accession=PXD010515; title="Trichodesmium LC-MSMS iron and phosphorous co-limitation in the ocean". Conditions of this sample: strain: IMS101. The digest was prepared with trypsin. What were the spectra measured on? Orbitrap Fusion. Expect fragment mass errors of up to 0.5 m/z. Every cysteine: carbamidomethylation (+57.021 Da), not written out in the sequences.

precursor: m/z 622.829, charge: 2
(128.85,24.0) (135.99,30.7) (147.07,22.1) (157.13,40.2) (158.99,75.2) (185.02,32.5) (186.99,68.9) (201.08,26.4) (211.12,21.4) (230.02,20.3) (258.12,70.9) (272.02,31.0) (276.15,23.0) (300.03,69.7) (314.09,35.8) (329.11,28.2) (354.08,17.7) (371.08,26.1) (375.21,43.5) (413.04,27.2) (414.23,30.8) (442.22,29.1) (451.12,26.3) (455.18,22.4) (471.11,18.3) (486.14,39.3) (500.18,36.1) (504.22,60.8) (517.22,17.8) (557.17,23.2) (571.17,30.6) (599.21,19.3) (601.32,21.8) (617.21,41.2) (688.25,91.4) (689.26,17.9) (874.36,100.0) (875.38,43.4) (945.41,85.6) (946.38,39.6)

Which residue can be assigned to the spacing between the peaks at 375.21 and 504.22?
The gap comes to 129.01. The residue that fits is glutamate (E), residue mass 129.04.

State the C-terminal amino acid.
Lysine (K)

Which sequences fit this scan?
DAIAWAIEVEK [secure]

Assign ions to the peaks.
147.07 y1, 186.99 b2, 272.02 a3, 276.15 y2, 300.03 b3, 354.08 b4-NH3, 371.08 b4, 375.21 y3, 504.22 y4, 557.17 b5, 599.21 y5-H2O, 617.21 y5, 688.25 y6, 689.26 y6 isotope, 874.36 y7, 875.38 y7 isotope, 945.41 y8, 946.38 y8 isotope